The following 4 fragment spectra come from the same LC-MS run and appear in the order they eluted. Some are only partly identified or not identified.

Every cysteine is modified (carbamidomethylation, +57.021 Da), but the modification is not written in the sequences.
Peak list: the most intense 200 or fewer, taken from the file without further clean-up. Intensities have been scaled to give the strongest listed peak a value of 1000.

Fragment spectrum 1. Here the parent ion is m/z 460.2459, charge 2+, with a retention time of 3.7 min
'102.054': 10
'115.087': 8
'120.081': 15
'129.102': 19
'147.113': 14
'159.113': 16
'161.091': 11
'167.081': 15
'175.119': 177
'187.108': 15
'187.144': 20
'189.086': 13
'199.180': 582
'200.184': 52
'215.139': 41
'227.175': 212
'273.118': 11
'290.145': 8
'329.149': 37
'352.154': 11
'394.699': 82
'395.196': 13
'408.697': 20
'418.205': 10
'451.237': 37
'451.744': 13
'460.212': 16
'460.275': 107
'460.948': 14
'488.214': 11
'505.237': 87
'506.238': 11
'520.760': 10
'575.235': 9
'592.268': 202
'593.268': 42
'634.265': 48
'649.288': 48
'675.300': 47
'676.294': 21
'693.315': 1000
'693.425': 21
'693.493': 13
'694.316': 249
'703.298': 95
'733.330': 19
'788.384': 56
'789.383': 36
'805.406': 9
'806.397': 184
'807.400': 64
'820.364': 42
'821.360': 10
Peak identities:
175.119  y1
290.145  y2
418.205  y3
505.237  y4
592.268  y5
693.315  y6
806.397  y7
227.175  b2
273.118  y2-NH3
488.214  y4-NH3
575.235  y5-NH3
675.300  y6-H2O
676.294  y6-NH3
788.384  y7-H2O
394.699  y7-H2O++
199.180  a2
451.237  precursor-H2O++
161.091  internal-TS-CO
187.144  internal-LT-CO
189.086  internal-TS
215.139  internal-LT
200.184  a2 isotope
395.196  y7-H2O++ isotope
451.744  precursor-H2O++ isotope
506.238  y4 isotope
593.268  y5 isotope
694.316  y6 isotope
789.383  y7-H2O isotope
807.400  y7 isotope
Putative peptide: ILTSSQDR
Posterior probability: 99%
Order not shown by the fragments: none

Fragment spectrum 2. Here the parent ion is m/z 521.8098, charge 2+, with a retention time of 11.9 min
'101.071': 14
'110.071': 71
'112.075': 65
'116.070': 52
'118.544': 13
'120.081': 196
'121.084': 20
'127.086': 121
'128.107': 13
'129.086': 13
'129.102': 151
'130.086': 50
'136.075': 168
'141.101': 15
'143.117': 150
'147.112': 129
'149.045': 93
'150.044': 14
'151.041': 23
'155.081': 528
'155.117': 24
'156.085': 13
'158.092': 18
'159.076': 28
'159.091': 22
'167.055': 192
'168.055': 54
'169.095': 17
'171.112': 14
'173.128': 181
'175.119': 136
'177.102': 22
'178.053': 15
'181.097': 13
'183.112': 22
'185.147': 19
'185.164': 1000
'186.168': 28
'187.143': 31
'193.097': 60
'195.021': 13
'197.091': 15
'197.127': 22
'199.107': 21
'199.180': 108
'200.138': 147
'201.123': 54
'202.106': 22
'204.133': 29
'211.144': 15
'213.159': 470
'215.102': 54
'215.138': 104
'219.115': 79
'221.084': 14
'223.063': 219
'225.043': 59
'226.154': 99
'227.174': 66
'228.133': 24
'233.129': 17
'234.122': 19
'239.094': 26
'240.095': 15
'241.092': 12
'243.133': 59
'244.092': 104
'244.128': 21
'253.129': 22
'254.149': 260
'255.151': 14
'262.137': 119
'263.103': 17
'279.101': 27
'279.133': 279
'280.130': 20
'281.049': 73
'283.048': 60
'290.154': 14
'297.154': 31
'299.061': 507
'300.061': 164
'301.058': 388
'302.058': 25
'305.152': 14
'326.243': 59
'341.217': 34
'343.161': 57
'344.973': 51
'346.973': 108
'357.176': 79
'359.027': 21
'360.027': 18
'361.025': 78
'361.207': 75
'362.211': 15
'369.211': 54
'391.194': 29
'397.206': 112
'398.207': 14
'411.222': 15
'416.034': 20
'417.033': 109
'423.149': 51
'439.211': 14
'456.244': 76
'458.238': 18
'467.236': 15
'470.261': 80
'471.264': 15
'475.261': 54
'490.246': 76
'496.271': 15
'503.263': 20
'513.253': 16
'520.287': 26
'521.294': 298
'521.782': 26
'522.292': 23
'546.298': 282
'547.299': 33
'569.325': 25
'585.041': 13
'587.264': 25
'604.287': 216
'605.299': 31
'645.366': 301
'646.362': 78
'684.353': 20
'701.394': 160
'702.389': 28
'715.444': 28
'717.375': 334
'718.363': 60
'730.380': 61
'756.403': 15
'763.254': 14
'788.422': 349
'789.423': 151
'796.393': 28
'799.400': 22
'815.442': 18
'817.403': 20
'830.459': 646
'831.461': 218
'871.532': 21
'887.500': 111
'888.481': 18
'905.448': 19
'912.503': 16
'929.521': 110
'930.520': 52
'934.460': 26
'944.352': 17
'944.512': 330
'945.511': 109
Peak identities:
147.112  y1
262.137  y2
361.207  y3
490.246  y4
604.287  y5
717.375  y6
830.459  y7
929.521  y8
213.159  b2
326.243  b3
129.102  y1-H2O
130.086  y1-NH3
244.128  y2-H2O
587.264  y5-NH3
912.503  y8-NH3
185.164  a2
341.217  internal-ILN
343.161  internal-NEV
357.176  internal-LNE
456.244  internal-LNEV
470.261  internal-ILNE
186.168  a2 isotope
362.211  y3 isotope
471.264  internal-ILNE isotope
831.461  y7 isotope
930.520  y8 isotope
Putative peptide: IVILNEVDK
Posterior probability: 99%
Order not shown by the fragments: none

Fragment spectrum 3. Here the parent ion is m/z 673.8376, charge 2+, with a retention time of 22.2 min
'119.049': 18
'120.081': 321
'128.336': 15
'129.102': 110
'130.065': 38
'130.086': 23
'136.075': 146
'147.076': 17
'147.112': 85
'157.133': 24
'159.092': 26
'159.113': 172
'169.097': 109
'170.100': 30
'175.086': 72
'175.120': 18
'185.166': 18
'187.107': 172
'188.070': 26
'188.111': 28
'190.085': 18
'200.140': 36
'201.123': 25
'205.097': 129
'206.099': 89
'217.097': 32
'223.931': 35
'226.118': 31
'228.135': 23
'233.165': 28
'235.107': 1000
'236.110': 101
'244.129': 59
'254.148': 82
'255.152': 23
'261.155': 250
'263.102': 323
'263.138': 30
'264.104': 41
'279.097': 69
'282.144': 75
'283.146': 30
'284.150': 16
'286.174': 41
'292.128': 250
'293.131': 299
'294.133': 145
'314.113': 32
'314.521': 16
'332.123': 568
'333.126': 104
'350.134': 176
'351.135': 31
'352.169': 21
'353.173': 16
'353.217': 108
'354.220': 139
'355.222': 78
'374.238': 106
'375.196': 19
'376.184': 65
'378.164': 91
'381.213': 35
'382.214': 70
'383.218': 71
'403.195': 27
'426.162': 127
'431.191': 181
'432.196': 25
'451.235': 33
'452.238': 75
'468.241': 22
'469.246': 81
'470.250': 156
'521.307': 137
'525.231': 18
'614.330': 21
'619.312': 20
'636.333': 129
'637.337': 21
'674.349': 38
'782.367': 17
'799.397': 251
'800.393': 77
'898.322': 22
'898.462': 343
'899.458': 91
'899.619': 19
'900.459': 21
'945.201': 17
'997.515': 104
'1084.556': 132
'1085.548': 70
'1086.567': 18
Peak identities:
147.112  y1
261.155  y2
374.238  y3
521.307  y4
636.333  y5
799.397  y6
898.462  y7
1084.556  y9
263.102  b2
350.134  b3
129.102  y1-H2O
130.086  y1-NH3
244.129  y2-NH3
619.312  y5-NH3
782.367  y6-NH3
332.123  b3-H2O
431.191  b4-H2O
235.107  a2
159.113  internal-SV-CO
169.097  internal-SV-H2O
187.107  internal-SV
200.140  internal-LN-CO
228.135  internal-LN
263.138  internal-VY
279.097  internal-YD
286.174  internal-SVV
376.184  internal-DFL
378.164  internal-VYD
426.162  internal-YDF
525.231  internal-VYDF
120.081  F immonium
136.075  Y immonium
170.100  internal-SV-H2O isotope
188.111  internal-SV isotope
236.110  a2 isotope
264.104  b2 isotope
333.126  b3-H2O isotope
351.135  b3 isotope
432.196  b4-H2O isotope
637.337  y5 isotope
899.458  y7 isotope
900.459  y7 2nd isotope
Putative peptide: DFSVVYDFLNK
Posterior probability: 99%
Order not shown by the fragments: D1-F2

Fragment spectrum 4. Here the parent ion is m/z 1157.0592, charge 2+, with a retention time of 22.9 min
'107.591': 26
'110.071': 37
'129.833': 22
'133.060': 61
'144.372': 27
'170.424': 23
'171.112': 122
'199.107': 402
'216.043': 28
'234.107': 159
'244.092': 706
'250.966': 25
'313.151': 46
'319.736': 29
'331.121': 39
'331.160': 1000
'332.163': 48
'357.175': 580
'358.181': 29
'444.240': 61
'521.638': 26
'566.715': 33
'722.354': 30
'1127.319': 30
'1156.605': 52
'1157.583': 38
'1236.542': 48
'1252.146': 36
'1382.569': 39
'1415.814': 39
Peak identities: -
Putative peptide: no reliable match

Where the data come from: Species in the dataset: Dictyostelium discoideum and Salmonella enterica subsp. enterica serovar Typhimurium str. 14028S. The sample: fraction: gel slice 7. Cleaved with trypsin. Measured on Q Exactive (HCD).